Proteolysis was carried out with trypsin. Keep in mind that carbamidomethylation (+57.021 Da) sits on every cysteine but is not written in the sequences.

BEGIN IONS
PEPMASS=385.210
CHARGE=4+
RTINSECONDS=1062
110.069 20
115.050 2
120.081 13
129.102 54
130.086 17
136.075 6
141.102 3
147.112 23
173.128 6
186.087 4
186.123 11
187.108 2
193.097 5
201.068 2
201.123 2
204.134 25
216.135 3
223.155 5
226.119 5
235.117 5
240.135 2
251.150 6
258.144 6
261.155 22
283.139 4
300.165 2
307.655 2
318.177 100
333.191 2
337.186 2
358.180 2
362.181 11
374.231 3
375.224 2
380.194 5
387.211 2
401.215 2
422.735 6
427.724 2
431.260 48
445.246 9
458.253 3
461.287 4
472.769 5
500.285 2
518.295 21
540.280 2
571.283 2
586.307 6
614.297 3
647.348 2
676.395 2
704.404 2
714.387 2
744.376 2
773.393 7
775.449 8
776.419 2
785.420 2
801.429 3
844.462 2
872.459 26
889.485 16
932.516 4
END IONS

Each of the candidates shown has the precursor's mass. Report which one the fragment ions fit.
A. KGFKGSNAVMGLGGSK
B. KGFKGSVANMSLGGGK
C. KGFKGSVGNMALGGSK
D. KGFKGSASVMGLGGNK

Answer: B

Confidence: confident
Explained peaks:
| m/z | ion |
|---|---|
| 147.112 | y1 |
| 204.134 | y2 |
| 261.155 | y3 |
| 318.177 | y4 |
| 431.260 | y5 |
| 216.135 | y5++ |
| 518.295 | y6 |
| 186.123 | b2 |
| 333.191 | b3 |
| 461.287 | b4 |
| 704.404 | b7 |
| 775.449 | b8 |
| 889.485 | b9 |
| 445.246 | b9++ |
| 129.102 | y1-H2O |
| 130.086 | y1-NH3 |
| 187.108 | y2-NH3 |
| 300.165 | y4-H2O |
| 500.285 | y6-H2O |
| 872.459 | b9-NH3 |
| 115.050 | int(GG) |
| 173.128 | int(SL-CO) |
| 186.087 | int(AN) |
| 201.123 | int(SL) |
| 240.135 | int(SVA-H2O) |
| 258.144 | int(SVA) |
| 120.081 | F immonium |